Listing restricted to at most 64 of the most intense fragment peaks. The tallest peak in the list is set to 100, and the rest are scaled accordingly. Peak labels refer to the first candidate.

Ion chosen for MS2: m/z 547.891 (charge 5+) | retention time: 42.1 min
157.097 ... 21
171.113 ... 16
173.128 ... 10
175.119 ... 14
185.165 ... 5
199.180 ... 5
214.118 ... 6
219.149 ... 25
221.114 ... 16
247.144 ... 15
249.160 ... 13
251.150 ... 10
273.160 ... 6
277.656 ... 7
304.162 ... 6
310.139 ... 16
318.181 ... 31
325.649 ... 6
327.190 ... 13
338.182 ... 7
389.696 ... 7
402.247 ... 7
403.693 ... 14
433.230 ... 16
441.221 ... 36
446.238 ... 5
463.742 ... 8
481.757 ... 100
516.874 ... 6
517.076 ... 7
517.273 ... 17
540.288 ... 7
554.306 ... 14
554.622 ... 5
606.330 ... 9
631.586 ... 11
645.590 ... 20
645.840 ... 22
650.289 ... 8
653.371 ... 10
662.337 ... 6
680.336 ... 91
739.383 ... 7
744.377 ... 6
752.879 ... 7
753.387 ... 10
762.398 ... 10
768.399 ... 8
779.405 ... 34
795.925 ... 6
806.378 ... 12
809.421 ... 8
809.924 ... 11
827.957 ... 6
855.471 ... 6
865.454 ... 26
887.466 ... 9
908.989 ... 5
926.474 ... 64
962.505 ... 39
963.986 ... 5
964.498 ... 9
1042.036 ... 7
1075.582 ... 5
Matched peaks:
- b2, 157.097
- y1, 175.119
- b3, 214.118
- y3++, 221.114
- internal-HI, 251.150
- y4++, 277.656
- y2, 304.162
- internal-PPD, 310.139
- y5-H2O++, 318.181
- y5++, 327.190
- internal-LSH, 338.182
- b8++, 403.693
- y7++, 433.230
- y3, 441.221
- y8++, 481.757
- y4, 554.306
- y15+++, 606.330
- y5, 653.371
- b12++, 662.337
- b14-H2O++, 753.387
- b14++, 762.398
- y6, 768.399
- b8, 806.378
- y7, 865.454
- b16++, 887.466
- y15++, 908.989
- y8, 962.505
- b19++, 1042.036
- y9, 1075.582
Best hit: GVGPDKDHIYLQLSHLPPDVLHER
Confidence: very high
Modified residues: none | Calculated mass: 2734.4191 Da | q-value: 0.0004 | Measured neutral mass: 2734.419 Da | Order not shown by the fragments: G1-V2, P4-H8, Y10-Q12, L13-S14

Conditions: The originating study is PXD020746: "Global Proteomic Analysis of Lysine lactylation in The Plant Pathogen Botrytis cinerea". Conditions of this sample: organism: Botrytis cinerea; strain: B05.10; material: mycelium; genotype: wild type; medium: YEPD; extract: anti-lactyllysine enriched tryptic peptides. Cleavage enzyme: trypsin. Fragmentation was carried out by HCD, with Q Exactive HF as the instrument.